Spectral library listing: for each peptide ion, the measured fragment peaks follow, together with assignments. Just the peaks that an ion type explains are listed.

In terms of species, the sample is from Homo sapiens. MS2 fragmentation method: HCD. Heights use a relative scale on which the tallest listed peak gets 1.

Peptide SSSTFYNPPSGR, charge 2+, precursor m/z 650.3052
513.278 | 1.00 <y(5)>
790.385 | 0.49 <y(7)>
627.324 | 0.39 <y(6)>
937.461 | 0.29 <y(8)>
120.081 | 0.19 <imm F>
175.119 | 0.12 <y(1)>
345.141 | 0.07 <b(4)-H2O>
496.248 | 0.06 <y(5)-NH3>
136.075 | 0.05 <imm Y>
416.226 | 0.05 <y(4)>
175.072 | 0.05 <b(2)>
147.076 | 0.04 <a(2)>
157.061 | 0.03 <b(2)-H2O>
244.094 | 0.03 <b(3)-H2O>
Assignment confidence: 0.99

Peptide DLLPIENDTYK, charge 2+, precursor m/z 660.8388
979.473 | 1.00 <y(8)>
229.118 | 0.66 <b(2)>
490.241 | 0.57 <y(8)²⁺>
201.124 | 0.56 <a(2)>
769.338 | 0.28 <y(6)>
882.423 | 0.20 <y(7)>
183.149 | 0.19 <internal LP-CO>
211.144 | 0.09 <internal LP>
640.292 | 0.09 <y(5)>
546.782 | 0.07 <y(9)²⁺>
340.187 | 0.06 <internal PIE>
411.224 | 0.04 <y(3)>
342.201 | 0.03 <b(3)>
147.113 | 0.03 <y(1)>
129.102 | 0.02 <y(1)-H2O>
751.323 | 0.02 <y(6)-H2O>
243.134 | 0.02 <internal IE>
526.250 | 0.02 <y(4)>
136.076 | 0.02 <imm Y>
Assignment confidence: 0.99

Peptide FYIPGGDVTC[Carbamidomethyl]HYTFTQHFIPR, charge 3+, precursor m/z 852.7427
1067.003 | 1.00 <y(18)²⁺>
283.144 | 0.56 <a(2)>
311.139 | 0.55 <b(2)>
712.004 | 0.29 <y(18)³⁺ iso1>
711.674 | 0.20 <y(18)³⁺>
1018.476 | 0.15 <y(17)²⁺>
1146.613 | 0.14 <y(9)>
272.172 | 0.14 <y(2)>
1309.663 | 0.13 <y(10)>
669.381 | 0.11 <y(5)>
1045.547 | 0.09 <y(8)>
327.130 | 0.09 <internal PGGD>
1058.495 | 0.08 <y(18)-NH3²⁺>
1123.548 | 0.08 <y(19)²⁺>
1446.724 | 0.07 <y(11)>
898.492 | 0.07 <y(7)>
1707.795 | 0.05 <y(13)>
903.945 | 0.05 <y(14)²⁺>
854.409 | 0.05 <y(13)²⁺>
532.323 | 0.05 <y(4)>
1606.766 | 0.05 <y(12)>
385.254 | 0.05 <y(3)>
1057.987 | 0.05 <y(18)-H2O²⁺>
329.147 | 0.02 <internal GGDV>
723.871 | 0.02 <y(11)²⁺>
989.971 | 0.02 <y(16)²⁺>
335.194 | 0.02 <y(5)²⁺>
255.145 | 0.02 <y(2)-NH3>
424.220 | 0.01 <b(3)>
Assignment confidence: 0.99